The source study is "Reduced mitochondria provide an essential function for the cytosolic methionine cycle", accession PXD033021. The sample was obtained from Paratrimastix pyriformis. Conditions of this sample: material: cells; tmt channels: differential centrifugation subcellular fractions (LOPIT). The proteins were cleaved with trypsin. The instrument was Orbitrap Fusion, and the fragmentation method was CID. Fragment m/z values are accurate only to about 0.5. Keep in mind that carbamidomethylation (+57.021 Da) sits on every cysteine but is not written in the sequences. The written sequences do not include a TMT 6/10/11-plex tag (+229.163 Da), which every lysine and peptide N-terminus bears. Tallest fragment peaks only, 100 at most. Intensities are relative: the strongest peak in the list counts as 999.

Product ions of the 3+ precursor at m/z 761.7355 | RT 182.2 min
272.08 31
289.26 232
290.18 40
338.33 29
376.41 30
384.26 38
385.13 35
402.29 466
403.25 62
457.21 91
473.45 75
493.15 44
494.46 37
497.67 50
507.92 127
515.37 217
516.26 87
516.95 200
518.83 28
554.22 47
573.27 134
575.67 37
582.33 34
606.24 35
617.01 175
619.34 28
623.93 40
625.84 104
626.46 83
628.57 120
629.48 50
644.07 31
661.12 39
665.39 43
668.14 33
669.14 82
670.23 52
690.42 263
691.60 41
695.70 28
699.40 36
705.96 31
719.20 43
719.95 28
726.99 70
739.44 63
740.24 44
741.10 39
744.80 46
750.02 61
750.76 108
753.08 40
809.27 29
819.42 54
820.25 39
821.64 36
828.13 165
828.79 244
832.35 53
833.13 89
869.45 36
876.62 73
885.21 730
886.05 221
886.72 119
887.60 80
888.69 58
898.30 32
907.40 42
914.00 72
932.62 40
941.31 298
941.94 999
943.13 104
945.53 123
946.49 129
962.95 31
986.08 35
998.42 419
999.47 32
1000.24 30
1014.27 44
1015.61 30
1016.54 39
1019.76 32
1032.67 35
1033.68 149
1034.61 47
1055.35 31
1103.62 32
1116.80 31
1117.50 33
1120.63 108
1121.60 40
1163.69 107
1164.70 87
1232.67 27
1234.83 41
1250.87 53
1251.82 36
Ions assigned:
| m/z | ion |
|---|---|
| 289.26 | y2 +NR |
| 402.29 | y3 +L |
| 515.37 | y4 +I |
| 628.57 | y5 +L |
| 1033.68 | y8 +FEE |
| 1120.63 | y9 +S |
| 914.00 | y15++ |
| 945.53 | b6 |
| 1032.67 | b7 +S |
| 1163.69 | b8 +M |
| 625.84 | b9++ +S |
| 828.79 | b12++ +FEE |
| 885.21 | b13++ +L |
| 941.94 | b14++ +I |
| 998.42 | b15++ +L |
| 384.26 | y3-H2O |
| 573.27 | b8-H2O++ |
| 1232.67 | b9-H2O |
| 617.01 | b9-H2O++ |
| 690.42 | b10-H2O++ |
| 403.25 | y3 M+1 |
| 516.26 | y4 M+1 |
| 629.48 | y5 M+1 |
| 1034.61 | y8 M+1 |
| 1121.60 | y9 M+1 |
| 1164.70 | b8 M+1 |
Interpretation: NLPDYLSMSFEELILNR
Reliability: near certain
Chemical formula: C100[13C]4H164N23[15N]O31S
Mass error: +1.2 ppm
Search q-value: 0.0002
Protein match: non-specific serine/threonine protein kinase (PAPYR_9406, A0ABQ8UE45)
Protein positions: 307-323
Taxon: Paratrimastix pyriformis
Observed mass: 2282.185 Da